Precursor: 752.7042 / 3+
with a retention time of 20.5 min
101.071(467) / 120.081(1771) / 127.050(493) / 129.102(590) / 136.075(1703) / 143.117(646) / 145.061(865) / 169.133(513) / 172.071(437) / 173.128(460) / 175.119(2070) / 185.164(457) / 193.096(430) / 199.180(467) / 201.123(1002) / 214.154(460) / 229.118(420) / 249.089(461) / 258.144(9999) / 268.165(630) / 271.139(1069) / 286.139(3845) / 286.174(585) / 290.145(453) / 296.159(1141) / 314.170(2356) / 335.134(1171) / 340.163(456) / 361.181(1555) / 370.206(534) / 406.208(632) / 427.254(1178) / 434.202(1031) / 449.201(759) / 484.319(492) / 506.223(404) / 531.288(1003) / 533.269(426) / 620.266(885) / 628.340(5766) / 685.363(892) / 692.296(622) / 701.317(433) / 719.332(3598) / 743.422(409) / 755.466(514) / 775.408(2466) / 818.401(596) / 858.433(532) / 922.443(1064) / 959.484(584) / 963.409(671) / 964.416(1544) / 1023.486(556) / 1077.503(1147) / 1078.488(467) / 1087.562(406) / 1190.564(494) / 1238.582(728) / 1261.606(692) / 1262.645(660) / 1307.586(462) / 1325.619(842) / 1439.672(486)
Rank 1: [Carbamidomethyl]-DLYGNVVLSGGTTM[Oxidation]FPGIADR
Estimated confidence: weak, 60%
Could also be: D[Carbamidomethyl]LYGNVVLSGGTTM[Oxidation]FPGIADR (very weak, 10%)
The peaks do not settle the modification site.
Precursor neutral mass: 2255.091 Da
Fragment annotation (first sequence):
101.071(467) unassigned / 120.081(1771) imm(F) / 127.050(493) unassigned / 129.102(590) unassigned / 136.075(1703) imm(Y) / 143.117(646) unassigned / 145.061(865) a1 / 169.133(513) unassigned / 172.071(437) internal GN / 173.128(460) internal LS-CO / 175.119(2070) y1 / 185.164(457) unassigned / 193.096(430) unassigned / 199.180(467) unassigned / 201.123(1002) internal LS / 214.154(460) unassigned / 229.118(420) unassigned / 249.089(461) internal TM[Oxidation] / 258.144(9999) a2 / 268.165(630) internal PGI / 271.139(1069) internal GNV / 286.139(3845) b2 / 286.174(585) unassigned / 290.145(453) y2 / 296.159(1141) unassigned / 314.170(2356) unassigned / 335.134(1171) internal YGN / 340.163(456) unassigned / 361.181(1555) y3 / 370.206(534) internal GNVV / 406.208(632) unassigned / 427.254(1178) unassigned / 434.202(1031) internal YGNV / 449.201(759) b3 / 484.319(492) unassigned / 506.223(404) b4 / 531.288(1003) y5 / 533.269(426) unassigned / 620.266(885) b5 / 628.340(5766) y6 / 685.363(892) unassigned / 692.296(622) unassigned / 701.317(433) b6-H2O / 719.332(3598) b6 / 743.422(409) unassigned / 755.466(514) unassigned / 775.408(2466) y7 / 818.401(596) b7 / 858.433(532) unassigned / 922.443(1064) y8 / 959.484(584) unassigned / 963.409(671) unassigned / 964.416(1544) unassigned / 1023.486(556) y9 / 1077.503(1147) unassigned / 1078.488(467) unassigned / 1087.562(406) unassigned / 1190.564(494) unassigned / 1238.582(728) y12 / 1261.606(692) y13-CH4SO / 1262.645(660) unassigned / 1307.586(462) unassigned / 1325.619(842) y13 / 1439.672(486) unassigned

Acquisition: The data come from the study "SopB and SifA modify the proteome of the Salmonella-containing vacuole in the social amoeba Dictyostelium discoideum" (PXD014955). Organisms in this study: Dictyostelium discoideum and Salmonella enterica subsp. enterica serovar Typhimurium str. 14028S. For digestion, trypsin was used. Instrument used: Q Exactive. Fragmentation used: HCD.